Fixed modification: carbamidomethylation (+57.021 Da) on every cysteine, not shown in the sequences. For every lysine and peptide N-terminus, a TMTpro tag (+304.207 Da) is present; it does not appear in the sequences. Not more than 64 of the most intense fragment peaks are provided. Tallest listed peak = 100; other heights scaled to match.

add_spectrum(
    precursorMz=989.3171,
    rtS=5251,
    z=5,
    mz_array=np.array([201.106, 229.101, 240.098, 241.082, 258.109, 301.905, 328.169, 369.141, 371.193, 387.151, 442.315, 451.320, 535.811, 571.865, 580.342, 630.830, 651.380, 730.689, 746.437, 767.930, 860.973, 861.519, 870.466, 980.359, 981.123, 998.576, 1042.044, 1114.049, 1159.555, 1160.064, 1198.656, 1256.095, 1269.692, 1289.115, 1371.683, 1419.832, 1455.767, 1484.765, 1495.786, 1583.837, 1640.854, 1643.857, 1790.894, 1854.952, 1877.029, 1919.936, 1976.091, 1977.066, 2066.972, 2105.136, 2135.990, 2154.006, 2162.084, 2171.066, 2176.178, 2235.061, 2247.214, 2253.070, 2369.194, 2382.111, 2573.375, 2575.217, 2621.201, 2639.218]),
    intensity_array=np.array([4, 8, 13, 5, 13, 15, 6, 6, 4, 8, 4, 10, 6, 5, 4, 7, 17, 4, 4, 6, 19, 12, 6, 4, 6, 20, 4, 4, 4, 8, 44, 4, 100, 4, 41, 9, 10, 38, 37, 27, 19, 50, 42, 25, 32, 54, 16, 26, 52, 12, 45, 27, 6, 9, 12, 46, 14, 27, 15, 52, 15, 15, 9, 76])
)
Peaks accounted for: int(PMV) 328.169, int(VGVD) 371.193, y2(2+) 442.315, y1 451.320, y4(2+) 571.865, b4 746.437, y7(2+) 767.930, y8(2+) 860.973, b14(2+) 870.466, b10 1371.683, y6 1419.832, b11 1484.765, b12 1583.837, b13 1640.854, b15 1854.952, y10 1877.029, y11 1976.091, y12 2105.136, y13 2176.178, y14 2247.214, b20 2369.194
Shortlist:
1) IQAEHSESGQLVGVDLNTGEPMVAAEVGVWDNYCVKK: 0.99
Mods: only the fixed ones
Chemical formula: C198[13C]21H348N50[15N]6O68S2
Theoretical neutral mass: 4941.5463 Da
Mass error: +0.6 ppm
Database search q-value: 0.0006
Measured neutral mass: 4941.549 Da
Residues the ladder does not order: I1-E4, H5-Q10, L16-E20, P21-V23, G28-V29, N32-Y33, C34-V35

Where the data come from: Protein cleavage by trypsin. Instrument for these spectra: Q Exactive HF-X.